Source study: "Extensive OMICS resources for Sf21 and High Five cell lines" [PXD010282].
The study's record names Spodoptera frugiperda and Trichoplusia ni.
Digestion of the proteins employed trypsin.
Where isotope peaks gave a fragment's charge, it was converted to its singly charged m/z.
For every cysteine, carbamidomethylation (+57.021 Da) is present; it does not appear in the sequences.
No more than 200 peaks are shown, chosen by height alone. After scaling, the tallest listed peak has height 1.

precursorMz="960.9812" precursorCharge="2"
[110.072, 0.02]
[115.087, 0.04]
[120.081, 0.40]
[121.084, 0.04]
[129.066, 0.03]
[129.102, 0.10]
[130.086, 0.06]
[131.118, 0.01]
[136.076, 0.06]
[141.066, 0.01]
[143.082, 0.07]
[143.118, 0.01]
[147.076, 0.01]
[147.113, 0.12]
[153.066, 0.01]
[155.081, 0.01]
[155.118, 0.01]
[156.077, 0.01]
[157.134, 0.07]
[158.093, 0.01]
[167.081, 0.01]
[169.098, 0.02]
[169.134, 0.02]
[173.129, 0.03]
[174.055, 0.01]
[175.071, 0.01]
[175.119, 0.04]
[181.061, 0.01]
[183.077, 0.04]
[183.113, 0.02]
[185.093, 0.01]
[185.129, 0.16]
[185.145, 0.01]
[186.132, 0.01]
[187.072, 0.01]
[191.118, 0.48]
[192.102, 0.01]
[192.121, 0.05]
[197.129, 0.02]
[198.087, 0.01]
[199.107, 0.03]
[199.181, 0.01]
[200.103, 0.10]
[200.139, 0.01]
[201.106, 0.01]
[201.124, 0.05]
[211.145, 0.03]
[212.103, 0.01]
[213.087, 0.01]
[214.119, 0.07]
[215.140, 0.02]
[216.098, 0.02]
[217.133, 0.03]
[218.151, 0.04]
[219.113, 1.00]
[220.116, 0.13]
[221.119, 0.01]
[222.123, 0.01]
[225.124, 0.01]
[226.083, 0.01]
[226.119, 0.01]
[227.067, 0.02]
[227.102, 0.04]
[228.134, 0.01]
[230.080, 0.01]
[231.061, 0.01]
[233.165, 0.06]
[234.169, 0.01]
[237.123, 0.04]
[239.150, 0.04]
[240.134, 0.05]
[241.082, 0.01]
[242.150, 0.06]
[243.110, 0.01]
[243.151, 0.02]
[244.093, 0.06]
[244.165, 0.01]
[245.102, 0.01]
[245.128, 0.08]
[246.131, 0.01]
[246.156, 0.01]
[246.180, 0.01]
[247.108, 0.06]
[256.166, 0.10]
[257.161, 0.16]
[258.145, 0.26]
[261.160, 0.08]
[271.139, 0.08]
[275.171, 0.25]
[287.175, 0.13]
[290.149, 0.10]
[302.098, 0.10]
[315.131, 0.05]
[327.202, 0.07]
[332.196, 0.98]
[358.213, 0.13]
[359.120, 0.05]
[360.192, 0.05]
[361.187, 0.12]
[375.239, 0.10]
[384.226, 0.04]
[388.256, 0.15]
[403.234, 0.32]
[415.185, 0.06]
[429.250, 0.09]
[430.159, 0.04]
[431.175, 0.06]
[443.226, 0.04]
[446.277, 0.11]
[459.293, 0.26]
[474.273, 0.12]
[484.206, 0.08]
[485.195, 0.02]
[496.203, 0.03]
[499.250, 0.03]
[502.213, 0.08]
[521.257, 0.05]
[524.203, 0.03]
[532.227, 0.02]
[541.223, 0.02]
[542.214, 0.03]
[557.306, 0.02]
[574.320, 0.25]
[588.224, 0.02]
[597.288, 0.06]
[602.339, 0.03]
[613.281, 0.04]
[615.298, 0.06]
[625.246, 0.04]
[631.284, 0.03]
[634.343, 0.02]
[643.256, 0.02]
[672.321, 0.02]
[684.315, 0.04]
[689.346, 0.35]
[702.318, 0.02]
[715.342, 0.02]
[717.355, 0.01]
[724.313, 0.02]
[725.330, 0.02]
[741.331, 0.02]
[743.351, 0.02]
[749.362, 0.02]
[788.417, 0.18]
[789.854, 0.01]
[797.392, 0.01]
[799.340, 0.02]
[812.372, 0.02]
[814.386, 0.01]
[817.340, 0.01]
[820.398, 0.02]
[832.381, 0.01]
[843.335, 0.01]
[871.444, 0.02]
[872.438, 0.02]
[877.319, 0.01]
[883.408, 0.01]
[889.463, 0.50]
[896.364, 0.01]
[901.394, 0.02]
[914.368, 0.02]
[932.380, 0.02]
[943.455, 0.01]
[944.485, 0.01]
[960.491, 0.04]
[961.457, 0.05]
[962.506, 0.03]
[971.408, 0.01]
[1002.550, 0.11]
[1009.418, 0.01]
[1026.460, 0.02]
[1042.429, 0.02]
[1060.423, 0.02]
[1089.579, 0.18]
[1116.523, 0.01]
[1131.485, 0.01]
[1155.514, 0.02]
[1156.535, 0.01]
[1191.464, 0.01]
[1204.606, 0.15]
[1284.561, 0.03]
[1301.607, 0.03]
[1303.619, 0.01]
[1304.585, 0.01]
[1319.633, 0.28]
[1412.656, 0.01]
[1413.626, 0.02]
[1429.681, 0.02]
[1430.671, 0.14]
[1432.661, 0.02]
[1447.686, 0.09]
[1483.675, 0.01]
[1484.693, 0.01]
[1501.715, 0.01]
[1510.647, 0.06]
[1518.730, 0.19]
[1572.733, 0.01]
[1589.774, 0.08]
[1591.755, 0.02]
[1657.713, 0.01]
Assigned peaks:
mz,ion
115.087,internal AA-28
120.081,Imm-F
121.084,Imm-F 13C
129.102,y1-18
130.086,y1-17
143.082,internal AA
147.113,y1
157.134,internal LA-28
173.129,internal SI-28
183.113,internal SI-18
185.129,internal LA
186.132,internal LA 13C
187.072,internal DA
191.118,a2
192.121,a2 13C
197.129,internal IT-18
200.103,internal AQ
201.106,internal AQ 13C
201.124,internal SI
215.140,internal IT
216.098,internal QD-28
219.113,b2
220.116,b2 13C
221.119,b2 13C2
231.061,internal DD
233.165,internal FL-28
234.169,internal FL-28 13C
242.150,internal IQ
243.151,internal IQ 13C
244.093,internal QD
256.166,internal LAA
257.161,y2-18
258.145,y2-17
261.160,internal FL
271.139,internal AAQ
275.171,y2
302.098,internal DDA
315.131,internal AQD
332.196,b3
359.120,internal QDD
375.239,a4
384.226,internal LAAQ
388.256,y3
403.234,b4
415.185,internal DDAI
430.159,internal AQDD
431.175,internal DDSI
446.277,a5
459.293,y4
474.273,b5
574.320,y5
672.321,y6-17
689.346,y6
715.342,y13-18^2
717.355,b7
788.417,y7
832.381,b8
872.438,y8-17
889.463,y8
1002.550,y9
1089.579,y10
1116.523,b11-17
1204.606,y11
1319.633,y12
1429.681,y13-18
1430.671,y13-17
1447.686,y13
1501.715,y14-17
1518.730,y14
1572.733,y15-17
1589.774,y15
Suggested sequence: AFLAAQDDSITVDDAIQK - 99%
Molecular formula: C83H133N21O31
Error: +0.1 ppm
Intensity explained: 73%
Backbone bonds with an ion: 16 of 17
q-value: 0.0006
Observed mass: 1919.948 Da
Order taken from the database: A1-F2